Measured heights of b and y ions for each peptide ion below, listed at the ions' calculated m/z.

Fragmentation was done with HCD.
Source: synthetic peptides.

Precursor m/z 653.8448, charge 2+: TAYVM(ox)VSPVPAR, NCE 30
1134.598   80 [y10]
971.534   230 [y9]
872.466   729 [y8]
725.430   689 [y7]
681.328   60 [b6]
626.362   979 [y6]
582.259   110 [b5]
539.330   999 [y5]
486.271   110 [y9^2]
442.277   110 [y4]
436.737   120 [y8^2]
435.224   150 [b4]
336.155   589 [b3]
173.092   200 [b2]

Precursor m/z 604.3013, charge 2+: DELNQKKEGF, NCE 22
985.495   60 [b8]
963.526   80 [y8]
856.452   120 [b7]
850.442   220 [y7]
736.399   140 [y6]
728.357   30 [b6]
608.340   210 [y5]
600.262   110 [b5]
546.788   999 [y9^2]
521.762   340 [b9^2]
493.251   619 [b8^2]
482.267   939 [y8^2]
480.245   200 [y4]
472.204   100 [b4]
425.725   170 [y7^2]
358.161   140 [b3]
352.150   80 [y3]
245.077   430 [b2]
223.108   130 [y2]
166.086   80 [y1]

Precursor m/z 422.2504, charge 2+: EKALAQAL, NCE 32
712.399   70 [b7]
641.362   110 [b6]
513.303   140 [b5]
442.266   90 [b4]
329.182   150 [b3]
258.145   130 [b2]
203.139   410 [y2]
132.102   999 [y1]

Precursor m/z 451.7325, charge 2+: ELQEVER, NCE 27
773.415   30 [y6]
660.331   849 [y5]
532.273   999 [y4]
403.230   539 [y3]
387.211   40 [y6^2]
371.193   30 [b3]
330.669   110 [y5^2]
304.162   529 [y2]
243.134   90 [b2]
175.119   260 [y1]

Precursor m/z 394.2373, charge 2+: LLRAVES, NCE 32
682.425   529 [b6]
674.383   390 [y6]
561.299   360 [y5]
553.382   829 [b5]
454.314   470 [b4]
383.277   330 [b3]
277.195   10 [b5^2]
235.092   20 [y2]
227.660   30 [b4^2]
227.175   50 [b2]
106.050   999 [y1]

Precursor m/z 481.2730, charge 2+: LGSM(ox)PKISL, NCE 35
848.455   400 [y8]
830.444   140 [b8]
791.433   70 [y7]
743.412   70 [b7]
704.401   90 [y6]
557.366   999 [y5]
502.233   20 [b5]
460.313   70 [y4]
424.731   20 [y8^2]
415.726   90 [b8^2]
405.180   130 [b4]
396.220   10 [y7^2]
352.704   50 [y6^2]
332.218   40 [y3]
315.668   20 [b6^2]
279.186   10 [y5^2]
258.145   180 [b3]
219.134   470 [y2]
171.113   300 [b2]
132.102   340 [y1]

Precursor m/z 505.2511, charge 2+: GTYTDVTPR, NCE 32
851.426   380 [y7]
688.362   999 [y6]
587.315   849 [y5]
472.288   589 [y4]
426.217   10 [y7^2]
423.187   30 [b4]
373.219   280 [y3]
272.172   200 [y2]
175.119   80 [y1]
159.076   120 [b2]